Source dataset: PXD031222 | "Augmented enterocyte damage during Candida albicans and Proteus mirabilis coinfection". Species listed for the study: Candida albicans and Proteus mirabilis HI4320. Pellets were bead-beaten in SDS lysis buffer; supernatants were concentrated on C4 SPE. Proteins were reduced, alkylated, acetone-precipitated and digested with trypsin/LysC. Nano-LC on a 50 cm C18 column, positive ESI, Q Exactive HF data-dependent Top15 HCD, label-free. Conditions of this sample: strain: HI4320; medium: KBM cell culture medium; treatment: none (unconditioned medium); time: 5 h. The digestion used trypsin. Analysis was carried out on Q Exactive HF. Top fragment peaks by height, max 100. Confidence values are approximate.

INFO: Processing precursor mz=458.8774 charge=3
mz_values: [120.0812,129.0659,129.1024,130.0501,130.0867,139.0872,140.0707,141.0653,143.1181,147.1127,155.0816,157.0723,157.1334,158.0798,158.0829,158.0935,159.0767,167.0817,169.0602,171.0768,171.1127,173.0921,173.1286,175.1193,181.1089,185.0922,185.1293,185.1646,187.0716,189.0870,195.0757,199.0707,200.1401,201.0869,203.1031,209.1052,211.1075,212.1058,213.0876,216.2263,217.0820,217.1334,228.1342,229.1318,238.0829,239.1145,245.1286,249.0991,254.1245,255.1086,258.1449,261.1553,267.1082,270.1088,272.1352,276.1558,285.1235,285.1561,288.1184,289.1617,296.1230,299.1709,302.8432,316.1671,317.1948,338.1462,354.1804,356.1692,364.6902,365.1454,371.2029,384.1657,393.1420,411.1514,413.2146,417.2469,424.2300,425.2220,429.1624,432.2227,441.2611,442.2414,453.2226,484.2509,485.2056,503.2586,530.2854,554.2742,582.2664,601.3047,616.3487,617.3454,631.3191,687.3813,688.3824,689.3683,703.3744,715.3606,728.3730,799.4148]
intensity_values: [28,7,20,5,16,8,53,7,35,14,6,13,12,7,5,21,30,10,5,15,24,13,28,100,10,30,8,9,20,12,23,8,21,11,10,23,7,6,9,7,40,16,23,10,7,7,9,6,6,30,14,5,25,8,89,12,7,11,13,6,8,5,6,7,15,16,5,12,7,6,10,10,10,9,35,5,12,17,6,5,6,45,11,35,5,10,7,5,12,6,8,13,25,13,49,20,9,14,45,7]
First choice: ETTDAEPFAHEK
Match confidence: very high
Mods: none
Formula: C59H87N15O23
Taxon: Proteus mirabilis
Precursor neutral mass: 1373.610 Da
Ion assignments:
m/z 120.08: immonium F
m/z 129.10: y1-H2O
m/z 130.09: y1-NH3
m/z 147.11: y1
m/z 203.10: a2
m/z 213.09: b2-H2O
m/z 258.14: y2-H2O
m/z 276.16: y2
m/z 316.17: y5++
m/z 364.69: y6++
m/z 413.21: y3
m/z 429.16: b4-H2O
m/z 484.25: y4
m/z 631.32: y5
m/z 728.37: y6
Likely interfering peptide: VQALADAAR (2+), giving y1 175.12, b2 228.13, b3 299.17, y3 317.19, y4 432.22, y5 503.26, y7 687.38